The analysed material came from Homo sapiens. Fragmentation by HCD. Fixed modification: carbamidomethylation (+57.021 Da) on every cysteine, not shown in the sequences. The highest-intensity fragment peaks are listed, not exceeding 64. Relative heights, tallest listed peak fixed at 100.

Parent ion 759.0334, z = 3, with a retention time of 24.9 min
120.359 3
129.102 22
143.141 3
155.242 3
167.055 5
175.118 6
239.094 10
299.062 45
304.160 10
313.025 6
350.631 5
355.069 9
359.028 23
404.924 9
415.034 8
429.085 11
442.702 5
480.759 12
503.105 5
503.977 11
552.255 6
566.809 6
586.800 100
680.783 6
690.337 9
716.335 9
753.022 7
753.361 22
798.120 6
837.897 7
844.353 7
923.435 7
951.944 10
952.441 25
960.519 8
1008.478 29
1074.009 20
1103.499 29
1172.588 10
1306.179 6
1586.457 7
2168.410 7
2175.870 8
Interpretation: KMLGGDEEKDPDAAKKEEER
Conf.: 90%
Lower-ranked matches: none found
Backbone bonds with an ion: 9 of 19
Source protein: Complexin-1 (CPLX1, O14810)
Position in protein: 18-37
Fragment ions:
120.359 3 unknown
129.102 22 unknown
143.141 3 unknown
155.242 3 unknown
167.055 5 unknown
175.118 6 y1
239.094 10 unknown
299.062 45 unknown
304.160 10 y2
313.025 6 unknown
350.631 5 unknown
355.069 9 unknown
359.028 23 unknown
404.924 9 unknown
415.034 8 unknown
429.085 11 unknown
442.702 5 unknown
480.759 12 y8^2
503.105 5 unknown
503.977 11 unknown
552.255 6 b10^2
566.809 6 unknown
586.800 100 y10^2
680.783 6 unknown
690.337 9 y5
716.335 9 y19^3
753.022 7 precursor-H2O^3
753.361 22 precursor-NH3^3
798.120 6 unknown
837.897 7 unknown
844.353 7 unknown
923.435 7 y16^2
951.944 10 y17^2
952.441 25 unknown
960.519 8 y8
1008.478 29 y18^2
1074.009 20 y19^2
1103.499 29 b10
1172.588 10 y10
1306.179 6 unknown
1586.457 7 unknown
2168.410 7 unknown
2175.870 8 unknown